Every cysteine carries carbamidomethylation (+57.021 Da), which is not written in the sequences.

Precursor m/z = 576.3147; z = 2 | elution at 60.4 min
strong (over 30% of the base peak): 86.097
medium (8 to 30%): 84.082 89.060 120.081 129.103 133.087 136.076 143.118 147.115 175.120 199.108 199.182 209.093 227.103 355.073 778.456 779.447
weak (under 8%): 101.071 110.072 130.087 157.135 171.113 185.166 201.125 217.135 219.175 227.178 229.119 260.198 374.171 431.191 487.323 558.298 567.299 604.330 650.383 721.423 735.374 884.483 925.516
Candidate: [Formyl]-TPFGAYGGLLK
Estimated confidence: fairly high
Modified residues: formylation on the N-terminus
Precursor mass error: +10.9 ppm
Explained intensity: 70%
Protein: 3-ketoacyl-CoA thiolase, mitochondrial (ACAA2, P42765)
Organism: Homo sapiens
Neutral mass: 1150.615 Da
Order not fixed by the main ion series: T1-P2, G7-L9
What each peak is:
y1 147.12
y2 260.20
y5 487.32
y6 650.38
y7 721.42
y8 778.46
y9 925.52
b2 227.10
b3 374.17
b4 431.19
y1-H2O 129.10
y1-NH3 130.09
b2-H2O 209.09
a2 199.11
p-H2O++ 567.30
internal GL-CO 143.12
internal GL 171.11
Imm-K-NH3 84.08
Imm-L/I 86.10
Imm-F 120.08
Imm-Y 136.08

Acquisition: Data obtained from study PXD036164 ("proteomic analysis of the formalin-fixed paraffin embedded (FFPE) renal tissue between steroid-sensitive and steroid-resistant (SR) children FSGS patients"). This sample is of Homo sapiens origin. For digestion, trypsin was used. Instrument: Q Exactive HF; fragmentation: HCD.